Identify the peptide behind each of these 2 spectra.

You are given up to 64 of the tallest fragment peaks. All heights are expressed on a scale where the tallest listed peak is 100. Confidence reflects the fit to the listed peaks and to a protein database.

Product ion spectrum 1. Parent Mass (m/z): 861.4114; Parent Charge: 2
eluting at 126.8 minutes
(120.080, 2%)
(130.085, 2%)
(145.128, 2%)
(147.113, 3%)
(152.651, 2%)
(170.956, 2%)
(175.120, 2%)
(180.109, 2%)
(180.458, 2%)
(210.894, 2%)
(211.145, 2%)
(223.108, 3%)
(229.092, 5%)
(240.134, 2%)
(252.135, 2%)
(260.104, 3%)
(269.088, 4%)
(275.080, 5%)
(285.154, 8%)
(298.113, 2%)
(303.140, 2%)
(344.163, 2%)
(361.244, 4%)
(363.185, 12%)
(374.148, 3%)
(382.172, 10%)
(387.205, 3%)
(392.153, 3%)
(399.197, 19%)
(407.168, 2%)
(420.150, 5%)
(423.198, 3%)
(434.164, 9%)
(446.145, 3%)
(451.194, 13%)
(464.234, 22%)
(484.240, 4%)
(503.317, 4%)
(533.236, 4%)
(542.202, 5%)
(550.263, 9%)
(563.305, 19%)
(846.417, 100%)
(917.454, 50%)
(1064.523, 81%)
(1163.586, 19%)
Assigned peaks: y8 846.417, y10 1064.523, y9 917.454, y4 464.234, b4 399.197, y5 563.305, y11 1163.586, y3 363.185, b4-NH3 382.172, b3 285.154, internal NN 229.092, internal NC(+57.02) 275.080, b5-NH3 542.202, internal PADVT 484.240, internal GNNC(+57.02) 446.145, internal C(+57.02)V 260.104, y1 147.113, internal NC(+57.02)V 374.148, y1-NH3 130.085, internal APA 240.134, Imm-F 120.080
Peptide: LGNNC(+57.02)VFAPADVTSEK
ID confidence: near certain
Mods: carbamidomethylation on C5; Mass error: -0.5 ppm; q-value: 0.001; Residues the ladder does not order: L1-N3, P9-D11, S14-E15

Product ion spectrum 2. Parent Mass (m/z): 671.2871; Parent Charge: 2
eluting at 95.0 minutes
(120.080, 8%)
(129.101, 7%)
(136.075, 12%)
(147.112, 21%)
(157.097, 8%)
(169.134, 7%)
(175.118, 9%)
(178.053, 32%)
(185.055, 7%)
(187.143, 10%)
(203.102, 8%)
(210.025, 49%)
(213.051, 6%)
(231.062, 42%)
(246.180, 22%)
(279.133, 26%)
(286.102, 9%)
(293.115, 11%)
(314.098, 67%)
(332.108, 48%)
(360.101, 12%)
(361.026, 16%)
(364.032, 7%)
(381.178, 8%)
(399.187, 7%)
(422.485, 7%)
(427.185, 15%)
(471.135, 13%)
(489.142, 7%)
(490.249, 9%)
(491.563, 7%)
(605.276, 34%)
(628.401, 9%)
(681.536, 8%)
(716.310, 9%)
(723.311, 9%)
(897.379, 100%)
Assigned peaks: y7 897.379, b3-H2O 314.098, b3 332.108, b2 231.062, y5 605.276, y2 246.180, y1 147.112, b4-H2O 427.185, internal DED 360.101, Imm-Y 136.075, internal YE 293.115, y4 490.249, y6-H2O 716.310, internal EDED 489.142, y1-H2O 129.101, b2-H2O 213.051
Peptide: DDTIYEDEDVK
ID confidence: near certain
Mods: none; Mass error: -1.7 ppm; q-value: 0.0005; Residues the ladder does not order: Y5-E6, E8-D9

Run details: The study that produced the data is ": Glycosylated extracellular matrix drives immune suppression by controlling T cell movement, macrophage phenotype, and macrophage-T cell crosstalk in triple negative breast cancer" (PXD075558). The sample was taken from Homo sapiens. Decellularized tissue solubilised in 8 M urea, reduced and alkylated, PNGase F, LysC and trypsin digestion, C18 desalting, label-free Q Exactive Plus with Ultimate 3000 LC. Proteins were subjected to digestion with trypsin.